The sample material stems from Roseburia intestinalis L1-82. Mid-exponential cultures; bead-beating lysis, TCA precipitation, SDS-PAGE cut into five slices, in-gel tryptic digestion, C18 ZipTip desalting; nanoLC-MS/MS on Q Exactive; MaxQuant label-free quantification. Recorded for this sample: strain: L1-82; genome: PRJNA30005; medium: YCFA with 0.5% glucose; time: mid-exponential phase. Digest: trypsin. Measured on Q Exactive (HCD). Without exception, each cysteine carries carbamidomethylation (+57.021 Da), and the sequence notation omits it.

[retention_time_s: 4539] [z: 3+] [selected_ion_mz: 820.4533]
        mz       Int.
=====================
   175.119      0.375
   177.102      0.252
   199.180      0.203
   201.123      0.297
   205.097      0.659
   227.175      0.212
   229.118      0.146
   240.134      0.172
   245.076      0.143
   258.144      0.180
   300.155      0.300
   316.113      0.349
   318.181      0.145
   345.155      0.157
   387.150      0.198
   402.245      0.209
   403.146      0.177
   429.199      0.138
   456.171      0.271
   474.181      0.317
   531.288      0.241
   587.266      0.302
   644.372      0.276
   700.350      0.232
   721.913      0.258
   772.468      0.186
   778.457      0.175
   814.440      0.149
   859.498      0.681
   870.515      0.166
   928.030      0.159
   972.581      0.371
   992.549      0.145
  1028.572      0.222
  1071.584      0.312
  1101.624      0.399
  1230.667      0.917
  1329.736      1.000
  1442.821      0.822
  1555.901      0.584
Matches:
#1 FGISAEDAILLVEEISKLENIR - 99%
PTMs: none | Chemical formula: C110H183N27O36 | Monoisotopic mass: 2458.3319 Da | Bond coverage: 17 of 21 | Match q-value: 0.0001 | Organism: Roseburia intestinalis | Observed mass: 2458.338 Da
Fragment assignments: y1 (175.119); a2 (177.102); int IL-CO (199.180); int IS (201.123); b2 (205.097); int IL (227.175); int VE (229.118); int GIS-H2O (240.134); int ED (245.076); int GIS (258.144); int DAI (300.155); int AED (316.113); b3 (318.181); int AEDA (387.150); y3 (402.245); int SAED (403.146); int EDAI (429.199); y4 (531.288); y5 (644.372); y12(2+) (721.913); y6 (772.468); y13(2+) (778.457); parent-H2O(3+) (814.440); y7 (859.498); y15(2+) (870.515); y16(2+) (928.030); y8 (972.581); y17(2+) (992.549); y19(2+) (1071.584); y9 (1101.624); y10 (1230.667); y11 (1329.736); y12 (1442.821); y13 (1555.901)